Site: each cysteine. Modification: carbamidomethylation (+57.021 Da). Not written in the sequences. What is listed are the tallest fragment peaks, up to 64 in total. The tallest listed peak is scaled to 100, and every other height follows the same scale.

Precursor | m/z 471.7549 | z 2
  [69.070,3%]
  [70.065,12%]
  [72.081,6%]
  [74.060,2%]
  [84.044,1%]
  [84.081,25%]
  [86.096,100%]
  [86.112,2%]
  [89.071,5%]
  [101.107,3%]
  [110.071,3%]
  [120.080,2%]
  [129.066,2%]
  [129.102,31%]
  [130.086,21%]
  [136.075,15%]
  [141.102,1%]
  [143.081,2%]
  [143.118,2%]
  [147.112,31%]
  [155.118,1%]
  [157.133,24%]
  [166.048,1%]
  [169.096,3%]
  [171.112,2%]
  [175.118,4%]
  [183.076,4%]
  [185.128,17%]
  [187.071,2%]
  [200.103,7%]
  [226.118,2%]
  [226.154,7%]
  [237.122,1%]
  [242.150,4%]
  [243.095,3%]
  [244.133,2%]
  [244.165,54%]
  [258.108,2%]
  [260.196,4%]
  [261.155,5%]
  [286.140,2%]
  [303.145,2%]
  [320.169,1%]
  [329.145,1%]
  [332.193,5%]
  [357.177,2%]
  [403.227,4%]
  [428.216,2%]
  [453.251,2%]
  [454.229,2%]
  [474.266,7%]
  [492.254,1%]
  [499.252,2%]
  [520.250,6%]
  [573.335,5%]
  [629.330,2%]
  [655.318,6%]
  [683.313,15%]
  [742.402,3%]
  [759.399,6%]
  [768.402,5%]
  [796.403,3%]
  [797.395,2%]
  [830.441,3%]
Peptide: YREAYLK
Match probability: 85%
Elemental formula: C44H67N11O12; Calculated monoisotopic mass: 941.4971 Da; Explained intensity: 53%; Bonds covered: 4 of 6; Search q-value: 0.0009; Order not fixed by the main ion series: Y1-R2, E3-A4
Fragment assignments:
* 84.044 = imm. E-H2O
* 84.081 = imm. K-NH3
* 86.096 = imm. L/I
* 101.107 = imm. K
* 129.102 = y1-H2O
* 130.086 = y1-NH3
* 136.075 = imm. Y
* 147.112 = y1
* 260.196 = y2
* 303.145 = b2-NH3
* 320.169 = b2
* 492.254 = a4
* 520.250 = b4
* 655.318 = a5
* 683.313 = b5
* 768.402 = a6
* 796.403 = b6

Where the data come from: Species listed for the study: Caenorhabditis elegans and Homo sapiens. Proteins were digested with trypsin. Mass spectrometer Q Exactive HF, fragmentation HCD.